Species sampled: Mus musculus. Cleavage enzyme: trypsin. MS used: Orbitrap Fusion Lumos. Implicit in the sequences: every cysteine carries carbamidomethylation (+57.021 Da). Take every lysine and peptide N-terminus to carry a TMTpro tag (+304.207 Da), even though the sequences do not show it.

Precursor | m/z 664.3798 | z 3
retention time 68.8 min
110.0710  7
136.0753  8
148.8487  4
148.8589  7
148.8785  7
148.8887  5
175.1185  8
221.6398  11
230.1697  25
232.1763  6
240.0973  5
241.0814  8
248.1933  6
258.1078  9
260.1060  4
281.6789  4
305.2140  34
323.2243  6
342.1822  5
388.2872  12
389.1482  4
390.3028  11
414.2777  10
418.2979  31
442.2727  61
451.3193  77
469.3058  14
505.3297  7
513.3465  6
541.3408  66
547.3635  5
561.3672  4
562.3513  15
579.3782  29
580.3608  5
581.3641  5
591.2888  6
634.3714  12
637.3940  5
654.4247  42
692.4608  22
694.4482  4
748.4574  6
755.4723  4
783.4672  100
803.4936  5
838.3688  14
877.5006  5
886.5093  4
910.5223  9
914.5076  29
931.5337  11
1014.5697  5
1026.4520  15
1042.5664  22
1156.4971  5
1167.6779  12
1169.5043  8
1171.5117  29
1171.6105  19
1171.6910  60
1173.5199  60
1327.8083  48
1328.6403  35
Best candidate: HVLEMQEQLQK
ID confidence: 0.99
PTMs: only the fixed ones | Molecular formula: C75[13C]14H149N19[15N]4O25S | Calculated mass: 1990.1167 Da | Protein's organism: Mus musculus | Order taken from the database: none
What each peak is: y1 at 451.3193, y2 at 579.3782, y3 at 692.4608, b1 at 442.2727, b1++ at 221.6398, b2 at 541.3408, b3 at 654.4247, b4 at 783.4672, b5 at 914.5076, b6 at 1042.5664, b7 at 1171.6105, y2-H2O at 561.3672, y2-NH3 at 562.3513, y2-NH3++ at 281.6789, y4-NH3 at 803.4936, a1 at 414.2777, a2 at 513.3465, a4 at 755.4723, a5 at 886.5093, a6 at 1014.5697, int QE-H2O at 240.0973, int QE at 258.1078, int MQ at 260.1060, int EMQ at 389.1482, H immonium at 110.0710, whole tag at 305.2140